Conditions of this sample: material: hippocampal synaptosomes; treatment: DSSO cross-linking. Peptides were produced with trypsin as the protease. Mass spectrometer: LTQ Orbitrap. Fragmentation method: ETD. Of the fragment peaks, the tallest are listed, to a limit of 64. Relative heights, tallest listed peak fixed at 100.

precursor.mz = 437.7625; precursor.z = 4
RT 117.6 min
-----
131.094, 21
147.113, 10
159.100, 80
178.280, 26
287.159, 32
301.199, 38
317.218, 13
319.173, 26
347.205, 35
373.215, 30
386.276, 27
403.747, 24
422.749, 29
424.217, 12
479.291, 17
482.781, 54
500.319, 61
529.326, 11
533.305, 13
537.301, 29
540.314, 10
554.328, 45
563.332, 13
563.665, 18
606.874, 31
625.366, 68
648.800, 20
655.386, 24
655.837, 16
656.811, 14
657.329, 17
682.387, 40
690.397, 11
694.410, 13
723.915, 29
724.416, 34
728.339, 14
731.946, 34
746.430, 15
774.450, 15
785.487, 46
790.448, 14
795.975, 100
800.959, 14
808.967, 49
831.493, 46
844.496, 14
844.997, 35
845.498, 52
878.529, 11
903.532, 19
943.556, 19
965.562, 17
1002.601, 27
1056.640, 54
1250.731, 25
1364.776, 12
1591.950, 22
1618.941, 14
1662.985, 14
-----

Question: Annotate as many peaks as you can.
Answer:
z1 +R	159.100
z2 +Q	287.159
z3 +H	424.217
z4 +L	537.301
z5^2 +R	347.205
z6^2 +L	403.747
z8^2 +SA	482.781
z9^2 +T	533.305
z11^2 +AL	625.366
z12^2 +N	682.387
z14^2 +LA	774.450
z15^3 +L	554.328
c4	386.276
c5 +N	500.319
c8 +ALT	785.487
c10 +SA	943.556
c11 +L	1056.640
c12^2 +R	606.874
c14^2 +LH	731.946
c15^2 +Q	795.975
z5+H	694.410
z7+H	878.529
z8+H	965.562
z11+H	1250.731
z12+H	1364.776

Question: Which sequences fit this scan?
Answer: ALLANALTSALRLHQR
How sure: very high

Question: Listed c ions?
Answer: c4, c5, c8, c10, c11, c12, c14 and c15.